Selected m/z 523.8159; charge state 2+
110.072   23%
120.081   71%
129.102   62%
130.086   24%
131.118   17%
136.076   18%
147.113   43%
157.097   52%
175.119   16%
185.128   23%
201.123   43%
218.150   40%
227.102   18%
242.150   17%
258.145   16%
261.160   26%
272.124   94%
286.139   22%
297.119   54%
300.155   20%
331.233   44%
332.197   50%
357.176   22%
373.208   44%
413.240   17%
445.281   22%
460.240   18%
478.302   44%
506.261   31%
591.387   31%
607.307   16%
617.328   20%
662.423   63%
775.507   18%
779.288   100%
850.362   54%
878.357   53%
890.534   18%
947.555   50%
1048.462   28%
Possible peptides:
  VGDIALFLAK: confident, 99%
Modifications: none
Chemical formula: C50H83N11O13
Error: +0.1 ppm
Share of listed intensity explained: 62%
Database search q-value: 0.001
Observed mass: 1045.617 Da
Residues whose order the peaks leave open: none
Marked peaks:
110.072   23% "?"
120.081   71% "imm. F"
129.102   62% "a2"
130.086   24% "y1-17"
131.118   17% "?"
136.076   18% "?"
147.113   43% "y1"
157.097   52% "b2"
175.119   16% "?"
185.128   23% "internal IA"
201.123   43% "y2-17"
218.150   40% "y2"
227.102   18% "?"
242.150   17% "?"
258.145   16% "?"
261.160   26% "internal LF"
272.124   94% "b3"
286.139   22% "internal GDI"
297.119   54% "?"
300.155   20% "internal DIA"
331.233   44% "y3"
332.197   50% "internal ALF"
357.176   22% "internal GDIA"
373.208   44% "?"
413.240   17% "internal DIAL"
445.281   22% "internal IALF"
460.240   18% "?"
478.302   44% "y4"
506.261   31% "?"
591.387   31% "y5"
607.307   16% "?"
617.328   20% "?"
662.423   63% "y6"
775.507   18% "y7"
779.288   100% "?"
850.362   54% "?"
878.357   53% "?"
890.534   18% "y8"
947.555   50% "y9"
1048.462   28% "?"

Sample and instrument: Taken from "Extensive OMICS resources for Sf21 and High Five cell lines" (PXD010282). The study covers Spodoptera frugiperda and Trichoplusia ni. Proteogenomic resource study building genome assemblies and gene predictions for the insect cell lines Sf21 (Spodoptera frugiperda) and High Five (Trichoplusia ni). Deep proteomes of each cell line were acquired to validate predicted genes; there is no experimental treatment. Sample details: strain: Sf21; material: cells; extract: tryptic peptides, high pH reversed-phase prefractionated; method: MaxQuant Andromeda peak list, HCD FTMS. The protein sample was treated with trypsin for digestion. Fragment m/z values are singly charged equivalents where a charge could be assigned, and as recorded otherwise.